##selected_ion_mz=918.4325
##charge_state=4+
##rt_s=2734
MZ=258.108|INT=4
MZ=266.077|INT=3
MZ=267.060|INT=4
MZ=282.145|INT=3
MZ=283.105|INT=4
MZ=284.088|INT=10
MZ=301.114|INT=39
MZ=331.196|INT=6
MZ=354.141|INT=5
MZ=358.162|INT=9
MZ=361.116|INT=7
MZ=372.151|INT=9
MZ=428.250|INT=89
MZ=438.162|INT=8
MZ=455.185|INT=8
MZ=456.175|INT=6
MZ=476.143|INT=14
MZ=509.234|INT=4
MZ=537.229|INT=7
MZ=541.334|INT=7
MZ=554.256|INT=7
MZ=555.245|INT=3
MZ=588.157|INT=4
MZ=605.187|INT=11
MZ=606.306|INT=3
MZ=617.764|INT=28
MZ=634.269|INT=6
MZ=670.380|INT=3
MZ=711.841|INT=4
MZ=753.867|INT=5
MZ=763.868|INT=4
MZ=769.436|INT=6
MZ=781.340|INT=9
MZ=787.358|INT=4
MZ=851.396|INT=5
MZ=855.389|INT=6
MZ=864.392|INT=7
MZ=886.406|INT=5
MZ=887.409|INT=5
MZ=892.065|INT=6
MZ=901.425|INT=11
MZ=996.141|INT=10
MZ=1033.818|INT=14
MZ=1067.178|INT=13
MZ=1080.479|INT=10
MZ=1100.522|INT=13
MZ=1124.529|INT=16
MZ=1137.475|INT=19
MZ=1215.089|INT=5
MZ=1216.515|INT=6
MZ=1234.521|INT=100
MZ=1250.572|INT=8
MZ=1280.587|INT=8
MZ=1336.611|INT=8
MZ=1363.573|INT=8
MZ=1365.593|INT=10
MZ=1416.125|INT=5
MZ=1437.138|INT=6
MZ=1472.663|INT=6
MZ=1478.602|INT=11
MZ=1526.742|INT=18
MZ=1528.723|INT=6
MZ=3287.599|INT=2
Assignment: NGEATVNGEENGAHAINNHSKPMEIDGDVEIPPSK (90%)
Modifications: none
Intensity explained: 39%
Backbone bonds with an ion: 9 of 34
Source protein: F-box-like/WD repeat-containing protein TBL1X (Tbl1x, Q9QXE7)
Protein positions: 140-174
Species: Mus musculus
Residues whose order the peaks leave open: N1-E3, T5-V6, N7-K21, P22-D28, P33-K35
Peak identities: internal GEA 258.108, internal PPS 282.145, b3-H2O 283.105, b3-NH3 284.088, b3 301.114, y3 331.196, b4-H2O 354.141, internal EID 358.162, b4 372.151, y4 428.250, b5-H2O 455.185, b5-NH3 456.175, y5 541.334, b6-H2O 554.256, b6-NH3 555.245, y6 670.380, y14 2+ 763.868, y7 769.436, y29 3+ 1033.818, y31 3+ 1100.522, y14 1526.742

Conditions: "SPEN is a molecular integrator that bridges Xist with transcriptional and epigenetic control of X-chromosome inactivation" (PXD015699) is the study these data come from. Sample organism: Mus musculus. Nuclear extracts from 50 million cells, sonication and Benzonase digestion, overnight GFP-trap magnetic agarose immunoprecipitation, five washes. Sample details: material: nuclear extract; extract: GFP-trap immunoprecipitate. The peptides come from proteins digested with trypsin. Tandem mass spectra were obtained on Q Exactive HF-X by means of HCD fragmentation.